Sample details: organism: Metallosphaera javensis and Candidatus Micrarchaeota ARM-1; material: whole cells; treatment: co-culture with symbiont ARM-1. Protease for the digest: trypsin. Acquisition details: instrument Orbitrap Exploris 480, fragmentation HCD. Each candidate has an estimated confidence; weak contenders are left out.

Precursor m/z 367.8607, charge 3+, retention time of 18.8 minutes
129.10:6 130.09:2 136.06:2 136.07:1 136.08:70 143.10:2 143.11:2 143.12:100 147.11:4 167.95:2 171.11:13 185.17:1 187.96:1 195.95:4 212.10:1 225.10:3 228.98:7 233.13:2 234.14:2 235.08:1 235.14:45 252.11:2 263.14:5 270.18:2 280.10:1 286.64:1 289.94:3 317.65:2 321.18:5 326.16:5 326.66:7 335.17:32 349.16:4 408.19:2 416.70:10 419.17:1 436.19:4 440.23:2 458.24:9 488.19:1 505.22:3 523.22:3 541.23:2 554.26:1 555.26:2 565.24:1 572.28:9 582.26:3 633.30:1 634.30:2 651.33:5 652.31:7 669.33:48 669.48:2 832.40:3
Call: GIVYPNHSSK, 0.99
Modified residues: none
Calculated monoisotopic mass: 1100.5615 Da
Explained intensity: 90%
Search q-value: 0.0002
Neutral mass: 1100.560 Da
Peak assignments: 129.10 is y1-H2O, 130.09 is y1-NH3, 136.08 is Y immonium, 143.12 is a2, 147.11 is y1, 171.11 is b2, 212.10 is PN internal, 225.10 is HS internal, 234.14 is y2, 235.14 is VY-CO internal, 252.11 is NH internal, 263.14 is VY internal, 270.18 is b3, 286.64 is y5^2, 321.18 is y3, 326.16 is y6-H2O^2, 326.66 is y6-NH3^2, 335.17 is y6^2, 349.16 is PNH internal, 408.19 is y7-NH3^2, 416.70 is y7^2, 436.19 is PNHS internal, 440.23 is y4-H2O, 458.24 is y4, 523.22 is PNHSS internal, 554.26 is y5-H2O, 555.26 is y5-NH3, 572.28 is y5, 651.33 is y6-H2O, 652.31 is y6-NH3, 669.33 is y6, 832.40 is y7